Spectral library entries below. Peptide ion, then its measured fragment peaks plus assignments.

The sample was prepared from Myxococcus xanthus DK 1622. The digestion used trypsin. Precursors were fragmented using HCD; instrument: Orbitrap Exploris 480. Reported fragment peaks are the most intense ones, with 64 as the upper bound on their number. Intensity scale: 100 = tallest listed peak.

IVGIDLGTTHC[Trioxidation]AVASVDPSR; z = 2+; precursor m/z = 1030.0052
262.153 ... 5 <y2> / 270.181 ... 9 <b3> / 312.180 ... 11 / 335.141 ... 3 / 355.271 ... 4
359.204 ... 96 <y3> / 359.261 ... 4 / 474.231 ... 62 <y4> / 498.289 ... 9 <b5> / 573.301 ... 18 <y5>
660.332 ... 72 <y6> / 713.356 ... 6 <y7-H2O> / 718.276 ... 4 / 723.389 ... 5 / 731.369 ... 100 <y7>
830.437 ... 23 <y8> / 880.434 ... 3 / 880.764 ... 9 / 881.101 ... 7 / 895.438 ... 4 <y17^2+>
901.473 ... 15 <y9> / 912.456 ... 6 / 920.449 ... 7 / 946.399 ... 7 / 952.480 ... 3
1002.542 ... 4 / 1007.554 ... 7 <b10> / 1012.535 ... 4 / 1013.508 ... 4 / 1017.437 ... 8
1021.002 ... 4 <prec-H2O^2+> / 1021.509 ... 7 <prec-NH3^2+> / 1052.479 ... 5 <y10> / 1062.021 ... 4 / 1088.505 ... 4
1116.495 ... 9 / 1118.525 ... 4 / 1119.059 ... 10 / 1122.661 ... 5 / 1147.617 ... 11
1158.561 ... 9 <b11> / 1187.541 ... 7 / 1188.567 ... 4 / 1189.547 ... 4 <y11> / 1211.630 ... 4
1229.593 ... 18 <b12> / 1255.100 ... 3 / 1285.623 ... 4 / 1286.612 ... 10 / 1300.650 ... 8
1302.665 ... 4 / 1320.637 ... 6 / 1328.657 ... 22 <b13> / 1357.664 ... 6 / 1377.180 ... 4
1399.684 ... 15 <b14> / 1448.655 ... 7 <y14> / 1486.727 ... 4 <b15> / 1562.712 ... 3 / 1568.780 ... 4
1585.780 ... 4 <b16> / 1700.808 ... 3 <b17> / 1701.788 ... 4 / 1747.880 ... 4
Confidence in the match: good

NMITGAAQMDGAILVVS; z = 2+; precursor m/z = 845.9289
286.145 ... 9 / 331.124 ... 25 / 359.175 ... 48 <b3> / 388.219 ... 29 / 404.183 ... 10
449.204 ... 36 / 460.226 ... 12 <b4> / 534.289 ... 16 / 545.735 ... 17 / 558.258 ... 10
581.261 ... 35 / 588.280 ... 14 <b6> / 637.800 ... 27 / 742.394 ... 16 / 787.374 ... 16 <b8>
836.901 ... 15 / 961.506 ... 17 / 1011.485 ... 14 / 1029.502 ... 26 / 1033.453 ... 10 <b10>
1129.602 ... 83 / 1130.622 ... 16 / 1144.498 ... 14 <b12-NH3> / 1161.515 ... 100 <b12> / 1274.582 ... 62 <b13>
1359.664 ... 31 / 1387.670 ... 18 <b14> / 1414.760 ... 17
Confidence in the match: firm